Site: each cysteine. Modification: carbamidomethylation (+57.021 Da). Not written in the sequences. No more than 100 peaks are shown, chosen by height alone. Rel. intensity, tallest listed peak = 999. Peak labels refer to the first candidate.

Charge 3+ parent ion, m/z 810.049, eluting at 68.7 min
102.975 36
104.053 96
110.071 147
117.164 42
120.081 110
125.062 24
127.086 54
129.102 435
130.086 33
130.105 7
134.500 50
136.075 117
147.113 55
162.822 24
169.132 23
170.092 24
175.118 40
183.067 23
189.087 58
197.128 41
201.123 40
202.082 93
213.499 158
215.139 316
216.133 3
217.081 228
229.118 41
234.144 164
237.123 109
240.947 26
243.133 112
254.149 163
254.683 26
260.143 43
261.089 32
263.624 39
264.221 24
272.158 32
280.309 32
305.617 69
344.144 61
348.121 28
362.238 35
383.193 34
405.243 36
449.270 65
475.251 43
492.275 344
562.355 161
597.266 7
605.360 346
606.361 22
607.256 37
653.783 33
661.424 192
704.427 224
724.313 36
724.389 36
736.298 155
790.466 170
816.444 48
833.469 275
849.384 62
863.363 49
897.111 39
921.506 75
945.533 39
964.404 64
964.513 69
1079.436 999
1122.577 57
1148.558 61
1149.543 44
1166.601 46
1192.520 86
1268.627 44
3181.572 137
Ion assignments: none made
ID: no reliable match
Precursor neutral mass: 2427.125 Da

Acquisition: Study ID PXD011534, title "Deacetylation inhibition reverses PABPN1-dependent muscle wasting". Biological source: Mus musculus. Muscle protein reduced (DTT), alkylated (IAA), trypsin-digested; acetyl-lysine peptides enriched with PTMScan immunoaffinity beads, C18 cleanup; one-hour gradient on Q Exactive HF, technical duplicates. The sample: genotype: PABPN1 knockdown (shRNA); extract: acetyl-lysine peptide enrichment. Enzyme: trypsin.